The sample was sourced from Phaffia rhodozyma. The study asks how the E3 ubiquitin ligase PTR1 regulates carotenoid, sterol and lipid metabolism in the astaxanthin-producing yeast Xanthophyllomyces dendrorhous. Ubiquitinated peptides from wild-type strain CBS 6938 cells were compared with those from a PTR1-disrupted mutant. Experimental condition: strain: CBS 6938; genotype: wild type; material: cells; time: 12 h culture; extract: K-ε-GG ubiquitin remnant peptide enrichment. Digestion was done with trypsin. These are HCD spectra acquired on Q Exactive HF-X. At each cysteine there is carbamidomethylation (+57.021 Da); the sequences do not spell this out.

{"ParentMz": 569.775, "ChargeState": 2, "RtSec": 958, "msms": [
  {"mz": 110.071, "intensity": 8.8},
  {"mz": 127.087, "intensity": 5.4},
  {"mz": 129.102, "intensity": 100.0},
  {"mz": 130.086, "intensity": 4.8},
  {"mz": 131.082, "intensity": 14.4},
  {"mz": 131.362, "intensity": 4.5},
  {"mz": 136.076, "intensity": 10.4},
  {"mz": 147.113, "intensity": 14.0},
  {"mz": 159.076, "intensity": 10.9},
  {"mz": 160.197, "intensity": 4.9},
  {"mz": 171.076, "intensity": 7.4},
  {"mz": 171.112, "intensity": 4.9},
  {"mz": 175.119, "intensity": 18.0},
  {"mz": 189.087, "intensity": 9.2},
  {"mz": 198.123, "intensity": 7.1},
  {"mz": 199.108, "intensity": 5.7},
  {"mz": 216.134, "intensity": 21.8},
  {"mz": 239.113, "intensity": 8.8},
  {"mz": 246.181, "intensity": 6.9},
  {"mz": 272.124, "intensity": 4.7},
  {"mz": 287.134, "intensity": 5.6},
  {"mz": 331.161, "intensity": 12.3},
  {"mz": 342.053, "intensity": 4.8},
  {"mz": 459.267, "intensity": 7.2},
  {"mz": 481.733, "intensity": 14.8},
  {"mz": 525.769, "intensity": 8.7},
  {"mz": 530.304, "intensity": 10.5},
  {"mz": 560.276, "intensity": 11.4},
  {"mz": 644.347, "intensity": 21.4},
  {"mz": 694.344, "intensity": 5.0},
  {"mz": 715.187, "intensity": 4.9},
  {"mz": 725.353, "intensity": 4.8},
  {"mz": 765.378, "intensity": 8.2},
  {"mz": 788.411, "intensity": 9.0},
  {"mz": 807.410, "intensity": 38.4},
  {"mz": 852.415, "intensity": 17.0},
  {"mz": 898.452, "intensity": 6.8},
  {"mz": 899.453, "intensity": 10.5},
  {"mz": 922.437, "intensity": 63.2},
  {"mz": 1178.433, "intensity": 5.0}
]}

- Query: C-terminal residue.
  Lysine, symbol K.

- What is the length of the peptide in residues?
  Residues: 11.

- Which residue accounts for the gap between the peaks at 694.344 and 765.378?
  Delta = 71.034; match: alanine (A) (residue mass 71.037).

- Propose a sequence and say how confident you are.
  1. SAQSAM[Oxidation]DSVVK (99%)

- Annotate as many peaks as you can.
  129.102 (y1-H2O+), 130.086 (y1-NH3+), 131.082 (a2+), 147.113 (y1+), 159.076 (b2+), 246.181 (y2+), 287.134 (b3+), 481.733 (y9-H2O++), 694.344 (y6+), 765.378 (y7+), 788.411 (y8-CH4SO+), 852.415 (y8+)

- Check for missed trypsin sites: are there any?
  None present.